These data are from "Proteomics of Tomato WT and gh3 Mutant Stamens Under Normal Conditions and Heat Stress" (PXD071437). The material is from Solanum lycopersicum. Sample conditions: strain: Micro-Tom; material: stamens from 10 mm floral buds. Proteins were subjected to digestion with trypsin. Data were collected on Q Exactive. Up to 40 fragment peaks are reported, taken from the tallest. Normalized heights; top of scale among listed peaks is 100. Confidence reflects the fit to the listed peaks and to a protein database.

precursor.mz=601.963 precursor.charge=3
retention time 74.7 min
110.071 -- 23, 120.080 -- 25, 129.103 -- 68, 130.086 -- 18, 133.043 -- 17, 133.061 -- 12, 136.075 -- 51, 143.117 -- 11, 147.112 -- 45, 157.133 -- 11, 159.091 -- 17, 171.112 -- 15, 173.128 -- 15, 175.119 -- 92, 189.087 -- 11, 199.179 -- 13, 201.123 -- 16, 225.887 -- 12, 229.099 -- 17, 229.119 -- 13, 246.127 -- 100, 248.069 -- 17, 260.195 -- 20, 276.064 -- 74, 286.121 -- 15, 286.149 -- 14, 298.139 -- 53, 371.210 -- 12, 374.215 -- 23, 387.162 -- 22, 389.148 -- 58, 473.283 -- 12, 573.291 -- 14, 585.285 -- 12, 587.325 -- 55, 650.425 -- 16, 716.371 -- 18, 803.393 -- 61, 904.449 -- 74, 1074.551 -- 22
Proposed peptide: DC(cam)LLPMGITSENVAQR (99%)
Modifications: carbamidomethylation on C2; Molecular formula: C74H126N22O26S2; Theoretical neutral mass: 1802.8655 Da; Backbone bonds with an ion: 10 of 15; From protein: acetyl-CoA C-acyltransferase (A0A3Q7I392); Protein positions: 241-256; Organism: Solanum lycopersicum; Order taken from the database: D1-C2, L4-M6, G7-I8, A14-Q15
Assigned peaks:
110.071 -- 23 [unassigned], 120.080 -- 25 [unassigned], 129.103 -- 68 [unassigned], 130.086 -- 18 [unassigned], 133.043 -- 17 [imm C(cam)], 133.061 -- 12 [unassigned], 136.075 -- 51 [unassigned], 143.117 -- 11 [internal-GI-28], 147.112 -- 45 [unassigned], 157.133 -- 11 [unassigned], 159.091 -- 17 [unassigned], 171.112 -- 15 [internal-GI], 173.128 -- 15 [unassigned], 175.119 -- 92 [y1], 189.087 -- 11 [internal-TS], 199.179 -- 13 [unassigned], 201.123 -- 16 [unassigned], 225.887 -- 12 [unassigned], 229.099 -- 17 [internal-PM], 229.119 -- 13 [unassigned], 246.127 -- 100 [unassigned], 248.069 -- 17 [a2], 260.195 -- 20 [unassigned], 276.064 -- 74 [b2], 286.121 -- 15 [internal-PMG], 286.149 -- 14 [y2-17], 298.139 -- 53 [unassigned], 371.210 -- 12 [unassigned], 374.215 -- 23 [y3], 387.162 -- 22 [unassigned], 389.148 -- 58 [b3], 473.283 -- 12 [y4], 573.291 -- 14 [unassigned], 585.285 -- 12 [unassigned], 587.325 -- 55 [y5], 650.425 -- 16 [unassigned], 716.371 -- 18 [y6], 803.393 -- 61 [y7], 904.449 -- 74 [y8], 1074.551 -- 22 [y10]